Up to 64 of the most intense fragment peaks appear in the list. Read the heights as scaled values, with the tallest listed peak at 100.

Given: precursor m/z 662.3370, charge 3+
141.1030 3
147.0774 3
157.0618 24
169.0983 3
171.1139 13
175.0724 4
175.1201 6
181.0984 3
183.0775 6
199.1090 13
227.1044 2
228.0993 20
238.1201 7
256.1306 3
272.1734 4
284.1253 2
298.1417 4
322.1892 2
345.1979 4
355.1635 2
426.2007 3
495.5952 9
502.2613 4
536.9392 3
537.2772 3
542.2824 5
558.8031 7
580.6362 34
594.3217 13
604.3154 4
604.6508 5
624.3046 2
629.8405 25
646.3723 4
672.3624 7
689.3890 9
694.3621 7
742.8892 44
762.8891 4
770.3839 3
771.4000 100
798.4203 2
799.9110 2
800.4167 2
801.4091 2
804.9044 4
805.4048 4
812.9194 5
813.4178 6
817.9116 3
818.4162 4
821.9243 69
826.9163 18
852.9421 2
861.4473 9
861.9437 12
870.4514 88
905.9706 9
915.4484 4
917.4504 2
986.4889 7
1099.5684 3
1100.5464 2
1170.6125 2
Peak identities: 175.1201: y1 +R, 322.1892: y2 +F, 689.3890: y5 +PNR, 345.1979: y5++, 502.2613: y8++ +ANE, 558.8031: y9++ +I, 594.3217: y10++ +A, 629.8405: y11++ +A, 694.3621: y12++ +E, 742.8892: y13++ +P, 771.4000: y14++ +G, 821.9243: y15++ +T, 870.4514: y16++ +P, 580.6362: y16+++, 905.9706: y17++ +A, 604.3154: y17+++, 175.0724: b2 +SS, 672.3624: y5-NH3, 800.4167: y6-H2O, 801.4091: y6-NH3, 915.4484: y7-NH3, 986.4889: y8-NH3, 1099.5684: y9-NH3, 1170.6125: y10-NH3, 762.8891: y14-NH3++, 812.9194: y15-H2O++, 813.4178: y15-NH3++, 861.4473: y16-H2O++, 861.9437: y16-NH3++, 157.0618: b2-H2O, 228.0993: b3-H2O, 426.2007: b5-H2O, 147.0774: a2, 141.1030: int(AP-CO), 169.0983: int(AP), 171.1139: int(PT-CO), 181.0984: int(PT-H2O), 199.1090: int(PT), 227.1044: int(PE), 238.1201: int(SAP-H2O), 256.1306: int(SAP), 284.1253: int(GPE), 298.1417: int(PEA), 355.1635: int(GPEA), 604.6508: y17+++ M+1
Best match: SSAPTGPEAAIANEPNRFR (almost certain)
Chemical formula: C84H133N27O29
Calculated monoisotopic mass: 1983.9763 Da
Error: +6.5 ppm
Share of listed intensity explained: 88%
Cleavages seen: 13 of 18
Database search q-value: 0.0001
Source protein: Cuticular protein, putative (IscW_ISCW008454, B7PRE4)
Position in protein: 103-121
Order taken from the database: A12-E14, P15-R17

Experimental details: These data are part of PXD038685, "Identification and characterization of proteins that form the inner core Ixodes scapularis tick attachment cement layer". The study covers Ixodes scapularis and Oryctolagus cuniculus. Conditions of this sample: extract: urea protein extract, trypsin digest. The sample was digested using trypsin. MS/MS acquired on Q Exactive HF.